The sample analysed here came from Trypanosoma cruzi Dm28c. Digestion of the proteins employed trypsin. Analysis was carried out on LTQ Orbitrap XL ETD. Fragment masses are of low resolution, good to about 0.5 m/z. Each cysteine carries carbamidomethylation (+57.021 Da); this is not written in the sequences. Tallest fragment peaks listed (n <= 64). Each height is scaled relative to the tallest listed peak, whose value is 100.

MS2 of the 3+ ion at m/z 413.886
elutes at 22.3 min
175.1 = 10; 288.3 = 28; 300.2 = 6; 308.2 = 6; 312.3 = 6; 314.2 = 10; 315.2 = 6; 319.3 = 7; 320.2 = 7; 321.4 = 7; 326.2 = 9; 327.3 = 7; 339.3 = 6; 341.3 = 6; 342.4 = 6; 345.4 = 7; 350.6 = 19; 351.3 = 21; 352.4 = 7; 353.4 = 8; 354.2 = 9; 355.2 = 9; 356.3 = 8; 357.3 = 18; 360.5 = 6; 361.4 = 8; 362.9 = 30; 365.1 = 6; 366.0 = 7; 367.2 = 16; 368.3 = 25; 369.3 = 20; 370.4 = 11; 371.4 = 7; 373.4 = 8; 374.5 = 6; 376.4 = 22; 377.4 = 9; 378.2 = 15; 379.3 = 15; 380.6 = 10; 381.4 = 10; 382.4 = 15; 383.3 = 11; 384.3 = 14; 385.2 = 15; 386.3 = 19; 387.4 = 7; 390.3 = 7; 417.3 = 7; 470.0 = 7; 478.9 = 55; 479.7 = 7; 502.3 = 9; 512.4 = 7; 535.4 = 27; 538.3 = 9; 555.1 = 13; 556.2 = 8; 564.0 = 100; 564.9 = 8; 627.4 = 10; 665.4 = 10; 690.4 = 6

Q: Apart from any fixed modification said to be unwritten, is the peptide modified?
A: No modifications to list.

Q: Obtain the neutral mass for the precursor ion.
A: With 1.00728 as the proton mass, (m/z − 1.00728) × 3 = 1238.636 Da.

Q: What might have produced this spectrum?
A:
- LGIHEDSANRK, 0.99

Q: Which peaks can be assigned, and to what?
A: 288.3 y5^2; 417.3 y3; 478.9 y8^2; 535.4 y9^2; 564.0 y10^2; 665.4 b6; 690.4 y6

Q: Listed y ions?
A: y3, y5, y6, y8, y9 and y10.